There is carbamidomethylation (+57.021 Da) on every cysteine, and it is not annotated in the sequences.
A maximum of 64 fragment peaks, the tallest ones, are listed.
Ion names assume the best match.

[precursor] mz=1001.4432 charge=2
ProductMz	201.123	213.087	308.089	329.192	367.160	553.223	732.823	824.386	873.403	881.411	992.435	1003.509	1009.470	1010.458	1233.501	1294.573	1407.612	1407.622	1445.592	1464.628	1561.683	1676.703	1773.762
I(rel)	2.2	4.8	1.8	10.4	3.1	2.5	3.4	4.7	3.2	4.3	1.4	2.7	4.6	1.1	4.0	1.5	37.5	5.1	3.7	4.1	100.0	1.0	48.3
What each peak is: 329.192 = y3; 824.386 = y8; 881.411 = y9; 1009.470 = y10; 1294.573 = y13; 1407.612 = y14; 1464.628 = y15; 732.823 = y15++; 1561.683 = y16; 1676.703 = y17; 1773.762 = y18; 1445.592 = b15; 201.123 = a2; 992.435 = precursor-H2O++; 213.087 = internal PD; 367.160 = internal PDPG; 553.223 = internal PGP(ox)P(ox)GD
Best match: DIPDPGP(ox)P(ox)GDQGPP(ox)GP(ox)DGPR
Conf.: 35%
Lower-ranked matches: DIPDPGP(ox)P(ox)GDQGP(ox)P(ox)GPDGPR - 35%
Same sequence; the site is what is uncertain.
Neutral mass: 2000.872 Da

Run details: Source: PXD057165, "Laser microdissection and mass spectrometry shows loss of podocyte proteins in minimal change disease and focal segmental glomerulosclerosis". Sampled organism(s): Homo sapiens. Sample details: material: kidney glomeruli (laser-microdissected, FFPE biopsy); clinical group: primary focal segmental glomerulosclerosis. The digestion used trypsin. The instrument was Q Exactive.